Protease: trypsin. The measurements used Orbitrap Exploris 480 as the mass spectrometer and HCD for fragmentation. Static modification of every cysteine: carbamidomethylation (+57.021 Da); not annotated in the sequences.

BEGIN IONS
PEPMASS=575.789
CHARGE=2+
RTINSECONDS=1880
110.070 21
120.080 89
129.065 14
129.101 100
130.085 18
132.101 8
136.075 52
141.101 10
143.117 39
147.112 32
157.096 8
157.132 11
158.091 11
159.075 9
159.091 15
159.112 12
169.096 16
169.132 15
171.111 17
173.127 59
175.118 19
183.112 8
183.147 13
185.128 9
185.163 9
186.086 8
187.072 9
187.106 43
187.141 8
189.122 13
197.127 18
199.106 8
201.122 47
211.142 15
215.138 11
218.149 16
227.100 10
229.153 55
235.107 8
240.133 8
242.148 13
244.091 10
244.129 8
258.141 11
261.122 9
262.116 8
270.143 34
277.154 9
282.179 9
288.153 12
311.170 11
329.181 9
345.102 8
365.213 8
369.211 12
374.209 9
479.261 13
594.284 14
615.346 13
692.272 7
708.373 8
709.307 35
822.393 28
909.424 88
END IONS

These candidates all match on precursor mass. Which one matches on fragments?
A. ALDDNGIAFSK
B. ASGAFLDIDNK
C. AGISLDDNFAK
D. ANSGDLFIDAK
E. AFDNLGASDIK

It's C: AGISLDDNFAK. A count of matched b and y ions gives 2 for A, 2 for B, 11 for C, 3 for D and 1 for E.

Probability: 99%
Fragment annotation:
120.080 Imm-F
129.065 b_2+
129.101 y_1-H2O+
130.085 y_1-NH3+
147.112 y_1+
201.122 y_2-NH3+
218.149 y_2+
240.133 GIS-H2O internal
242.148 b_3+
258.141 GIS internal
311.170 b_4-H2O+
329.181 b_4+
345.102 DDN internal
365.213 y_3+
479.261 y_4+
594.284 y_5+
709.307 y_6+
822.393 y_7+
909.424 y_8+